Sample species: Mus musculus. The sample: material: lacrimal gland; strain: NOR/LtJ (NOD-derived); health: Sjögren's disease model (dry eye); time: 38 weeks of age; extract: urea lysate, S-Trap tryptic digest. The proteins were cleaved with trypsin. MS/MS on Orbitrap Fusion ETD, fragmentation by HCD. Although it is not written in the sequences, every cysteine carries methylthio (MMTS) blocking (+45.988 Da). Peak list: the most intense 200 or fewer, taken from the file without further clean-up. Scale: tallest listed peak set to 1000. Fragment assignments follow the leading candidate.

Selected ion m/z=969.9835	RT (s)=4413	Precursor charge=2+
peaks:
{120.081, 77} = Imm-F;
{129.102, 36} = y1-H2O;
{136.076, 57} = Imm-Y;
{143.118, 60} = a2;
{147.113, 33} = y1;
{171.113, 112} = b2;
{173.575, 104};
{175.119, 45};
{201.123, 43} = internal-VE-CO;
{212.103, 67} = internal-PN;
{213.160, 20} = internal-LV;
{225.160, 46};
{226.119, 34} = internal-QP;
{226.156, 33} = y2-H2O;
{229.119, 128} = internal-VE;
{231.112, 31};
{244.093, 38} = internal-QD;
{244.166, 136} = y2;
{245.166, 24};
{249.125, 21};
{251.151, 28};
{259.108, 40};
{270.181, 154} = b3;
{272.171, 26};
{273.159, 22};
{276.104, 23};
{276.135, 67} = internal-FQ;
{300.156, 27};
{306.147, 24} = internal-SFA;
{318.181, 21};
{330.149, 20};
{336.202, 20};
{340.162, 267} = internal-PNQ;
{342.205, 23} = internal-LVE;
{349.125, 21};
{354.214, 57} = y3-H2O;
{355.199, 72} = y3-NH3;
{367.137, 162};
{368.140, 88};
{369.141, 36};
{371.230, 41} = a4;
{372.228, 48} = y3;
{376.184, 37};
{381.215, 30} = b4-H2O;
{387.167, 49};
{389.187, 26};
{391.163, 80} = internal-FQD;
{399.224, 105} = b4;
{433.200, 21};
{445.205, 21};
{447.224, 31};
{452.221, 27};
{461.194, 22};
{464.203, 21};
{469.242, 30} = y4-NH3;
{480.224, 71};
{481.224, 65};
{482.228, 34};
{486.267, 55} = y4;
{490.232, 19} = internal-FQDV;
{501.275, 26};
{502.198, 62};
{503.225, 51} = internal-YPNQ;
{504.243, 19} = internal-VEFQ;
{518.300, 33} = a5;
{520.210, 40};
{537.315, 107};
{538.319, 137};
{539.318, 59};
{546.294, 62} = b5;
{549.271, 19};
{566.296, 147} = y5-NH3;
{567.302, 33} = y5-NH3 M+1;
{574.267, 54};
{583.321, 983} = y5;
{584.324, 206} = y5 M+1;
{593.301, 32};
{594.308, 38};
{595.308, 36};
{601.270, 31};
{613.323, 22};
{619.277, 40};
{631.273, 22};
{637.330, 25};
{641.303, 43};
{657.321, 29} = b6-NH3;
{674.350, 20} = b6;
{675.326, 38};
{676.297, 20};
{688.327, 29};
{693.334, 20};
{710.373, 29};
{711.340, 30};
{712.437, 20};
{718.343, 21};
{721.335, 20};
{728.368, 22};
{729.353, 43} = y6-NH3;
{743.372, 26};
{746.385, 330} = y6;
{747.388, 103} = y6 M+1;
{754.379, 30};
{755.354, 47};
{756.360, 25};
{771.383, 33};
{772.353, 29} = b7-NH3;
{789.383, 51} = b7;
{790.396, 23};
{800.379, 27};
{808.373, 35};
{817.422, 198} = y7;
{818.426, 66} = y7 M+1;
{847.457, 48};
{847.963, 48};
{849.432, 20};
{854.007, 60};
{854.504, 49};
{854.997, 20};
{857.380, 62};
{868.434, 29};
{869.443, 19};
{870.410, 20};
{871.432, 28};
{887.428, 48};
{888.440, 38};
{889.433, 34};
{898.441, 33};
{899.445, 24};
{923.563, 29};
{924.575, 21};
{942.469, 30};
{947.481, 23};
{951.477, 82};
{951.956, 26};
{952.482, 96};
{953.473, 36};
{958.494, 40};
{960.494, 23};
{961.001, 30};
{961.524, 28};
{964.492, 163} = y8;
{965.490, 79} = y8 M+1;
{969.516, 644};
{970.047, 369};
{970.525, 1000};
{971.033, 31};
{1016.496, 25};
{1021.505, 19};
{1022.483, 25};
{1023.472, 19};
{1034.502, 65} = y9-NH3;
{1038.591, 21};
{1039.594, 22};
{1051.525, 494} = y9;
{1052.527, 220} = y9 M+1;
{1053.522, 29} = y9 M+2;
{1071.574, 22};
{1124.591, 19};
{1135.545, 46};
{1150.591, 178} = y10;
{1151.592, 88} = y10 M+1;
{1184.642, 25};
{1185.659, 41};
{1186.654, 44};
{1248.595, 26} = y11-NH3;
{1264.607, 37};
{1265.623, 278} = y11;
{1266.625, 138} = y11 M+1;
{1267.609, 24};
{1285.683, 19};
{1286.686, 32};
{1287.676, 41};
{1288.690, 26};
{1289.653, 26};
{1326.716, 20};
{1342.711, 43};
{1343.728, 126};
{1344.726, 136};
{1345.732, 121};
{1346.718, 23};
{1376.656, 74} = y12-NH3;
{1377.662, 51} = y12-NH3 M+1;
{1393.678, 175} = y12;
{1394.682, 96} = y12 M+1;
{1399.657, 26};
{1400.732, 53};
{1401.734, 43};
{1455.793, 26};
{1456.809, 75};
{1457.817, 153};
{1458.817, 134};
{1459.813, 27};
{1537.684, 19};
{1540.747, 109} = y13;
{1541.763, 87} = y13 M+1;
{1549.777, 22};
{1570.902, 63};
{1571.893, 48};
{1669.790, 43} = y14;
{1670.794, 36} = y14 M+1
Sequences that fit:
1. GLVEFQDVSFAYPNQPK - 0.99
Modified residues: none
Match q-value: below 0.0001
Protein match: Antigen peptide transporter 1 (Tap1, P21958)
Stretches of unproven order: G1-L2